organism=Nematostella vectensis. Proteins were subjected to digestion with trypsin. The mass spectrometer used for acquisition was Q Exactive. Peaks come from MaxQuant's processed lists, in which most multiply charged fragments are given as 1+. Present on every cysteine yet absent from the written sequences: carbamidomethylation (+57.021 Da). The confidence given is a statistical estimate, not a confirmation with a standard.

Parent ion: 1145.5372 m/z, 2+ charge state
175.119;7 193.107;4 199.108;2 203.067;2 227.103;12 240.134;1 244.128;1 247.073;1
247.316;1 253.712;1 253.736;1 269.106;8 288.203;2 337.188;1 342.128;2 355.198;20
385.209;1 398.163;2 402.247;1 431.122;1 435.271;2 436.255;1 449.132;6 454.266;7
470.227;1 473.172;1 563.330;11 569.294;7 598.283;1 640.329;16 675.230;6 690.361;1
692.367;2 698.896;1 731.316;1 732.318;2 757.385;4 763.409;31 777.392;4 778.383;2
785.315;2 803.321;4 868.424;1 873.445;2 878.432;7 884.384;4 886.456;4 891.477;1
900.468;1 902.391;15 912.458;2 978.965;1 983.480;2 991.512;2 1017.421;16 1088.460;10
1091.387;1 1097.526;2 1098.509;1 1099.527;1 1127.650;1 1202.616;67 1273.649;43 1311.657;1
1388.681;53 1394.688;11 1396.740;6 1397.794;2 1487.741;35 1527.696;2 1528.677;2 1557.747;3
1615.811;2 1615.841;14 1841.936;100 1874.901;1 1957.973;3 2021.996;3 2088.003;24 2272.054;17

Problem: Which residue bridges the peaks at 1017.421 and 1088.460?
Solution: A gap of 71.039 fits alanine (A), residue mass 71.037.

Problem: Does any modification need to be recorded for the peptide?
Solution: Nope.

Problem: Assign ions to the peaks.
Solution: 1841.936 [y17]; 1202.616 [y11]; 1388.681 [y13]; 1273.649 [y12]; 1487.741 [y14]; 763.409 [y7]; 2088.003 [y19]; 355.198 [internal PEK]; 1017.421 [b9]; 640.329 [internal PEKVDA]; 902.391 [b8]; 1615.841 [y15]; 227.103 [internal PE]; 563.330 [y5]; 1088.460 [b10]; 454.266 [internal PEKV]; 569.294 [internal PEKVD]; 878.432 [y8]; 175.119 [y1]; 675.230 [b6]; 449.132 [b4]; 884.384 [b8-H2O]; 803.321 [b7]; 199.108 [internal PE-CO]; 398.163 [internal DAPN]; 435.271 [y3]; 288.203 [y2]; 692.367 [y6]; 342.128 [internal DPE]; 991.512 [y9]; 203.067 [b2]; 912.458 [y17-H2O²⁺]; 785.315 [b7-H2O]; 337.188 [internal PEK-H2O]; 473.172 [internal MDPE]; 247.073 [internal DM]; 470.227 [internal DPEK]; 431.122 [b4-H2O]

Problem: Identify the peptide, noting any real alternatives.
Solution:
1) SDMDPEKVDAPNLDAEGAFIR [very strong, 99%]